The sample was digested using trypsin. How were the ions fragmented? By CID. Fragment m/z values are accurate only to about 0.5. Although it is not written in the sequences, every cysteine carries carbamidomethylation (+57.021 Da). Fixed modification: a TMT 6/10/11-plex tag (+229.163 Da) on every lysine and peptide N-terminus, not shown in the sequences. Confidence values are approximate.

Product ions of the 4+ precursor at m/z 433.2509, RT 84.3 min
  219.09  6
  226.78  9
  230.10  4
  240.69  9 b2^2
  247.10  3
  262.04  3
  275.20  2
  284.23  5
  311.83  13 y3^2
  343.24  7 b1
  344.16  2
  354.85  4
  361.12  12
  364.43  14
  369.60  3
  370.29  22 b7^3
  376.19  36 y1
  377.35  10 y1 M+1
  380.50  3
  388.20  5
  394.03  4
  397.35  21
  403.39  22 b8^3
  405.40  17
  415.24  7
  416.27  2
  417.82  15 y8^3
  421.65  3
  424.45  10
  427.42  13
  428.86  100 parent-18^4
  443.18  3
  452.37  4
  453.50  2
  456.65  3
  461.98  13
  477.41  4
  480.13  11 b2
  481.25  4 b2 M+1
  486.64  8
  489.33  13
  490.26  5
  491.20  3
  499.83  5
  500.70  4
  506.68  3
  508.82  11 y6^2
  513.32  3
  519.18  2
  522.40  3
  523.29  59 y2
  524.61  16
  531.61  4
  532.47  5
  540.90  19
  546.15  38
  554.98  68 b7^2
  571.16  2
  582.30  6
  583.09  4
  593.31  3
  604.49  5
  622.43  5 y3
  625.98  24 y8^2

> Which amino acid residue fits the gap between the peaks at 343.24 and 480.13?
It works out to 136.89, which fits histidine (H) (residue mass 137.06).

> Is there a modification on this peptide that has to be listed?
No, there is none to report.

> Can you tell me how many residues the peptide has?
Number of residues: 10.

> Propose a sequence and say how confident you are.
* LHSFQEHVFK (secure, 99%)

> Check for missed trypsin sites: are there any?
No missed cleavages.

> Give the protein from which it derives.
SH3 and cysteine-rich domain-containing protein 2 (STAC2, Q6ZMT1, Homo sapiens), residues 110 to 119; number of other genes with the same peptide: 1.